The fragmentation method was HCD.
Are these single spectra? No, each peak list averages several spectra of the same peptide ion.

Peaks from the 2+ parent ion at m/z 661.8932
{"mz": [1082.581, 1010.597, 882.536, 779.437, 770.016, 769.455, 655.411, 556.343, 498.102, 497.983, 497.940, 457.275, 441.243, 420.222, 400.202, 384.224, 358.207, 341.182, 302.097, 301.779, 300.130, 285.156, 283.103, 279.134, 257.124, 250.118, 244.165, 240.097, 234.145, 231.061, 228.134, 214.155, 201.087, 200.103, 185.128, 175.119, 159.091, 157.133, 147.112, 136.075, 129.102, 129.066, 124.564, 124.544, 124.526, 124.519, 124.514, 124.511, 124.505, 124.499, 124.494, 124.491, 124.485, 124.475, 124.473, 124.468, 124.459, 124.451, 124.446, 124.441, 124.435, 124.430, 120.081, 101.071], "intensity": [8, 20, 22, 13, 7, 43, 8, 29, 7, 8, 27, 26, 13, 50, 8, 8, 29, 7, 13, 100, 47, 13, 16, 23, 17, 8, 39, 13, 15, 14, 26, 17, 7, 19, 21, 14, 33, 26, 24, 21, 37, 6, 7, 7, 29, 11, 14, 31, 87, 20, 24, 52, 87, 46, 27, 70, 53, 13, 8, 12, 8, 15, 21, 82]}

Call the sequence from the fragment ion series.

Precursor record: m/z 661.8932 | charge 2+ | neutral mass 1321.772 Da.

Start at 19.018 (water plus a proton) and follow the y series from the C-terminus:
y1 147.112: +128.094 = K
y2 244.165: +97.053 = P
y3 358.207: +114.042 = N
y4 457.275: +99.068 = V
y5 556.343: +99.068 = V
y6 655.411: +99.068 = V
y7 769.455: +114.044 = N
y8 882.536: +113.081 = L/I
y9 1010.597: +128.061 = Q
Interval from the last y ion to the full peptide (MH+): 312.18 = a stretch of undetermined residues

Starting from a proton (1.007), the b series reads from the N-terminus:
b2 185.128: +184.121 = a mass that would fit A + L/I
b4 441.243: +256.115 = tentatively Q + Q

b 185.128 plus y 1010.597 differs from the neutral mass plus two protons by 128.06 = Q

So far the sequence reads [gap 184.121]QQLNVVVNPK, with masses in place of the unread parts. Each L may be isoleucine.

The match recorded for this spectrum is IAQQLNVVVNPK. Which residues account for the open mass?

184.121 Da is IA, whose residues add up to 184.121.
The whole peptide comes to 1321.772 Da, against 1321.772 measured.

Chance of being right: 0.99
Fragment assignments: 101.071 is imm. Q, 769.455 is y7, 244.165 is y2, 129.102 is y1-H2O, 358.207 is y3, 556.343 is y5, 157.133 is a2, 457.275 is y4, 147.112 is y1, 882.536 is y8, 185.128 is b2, 1010.597 is y9, 441.243 is b4, 655.411 is y6, 341.182 is y3-NH3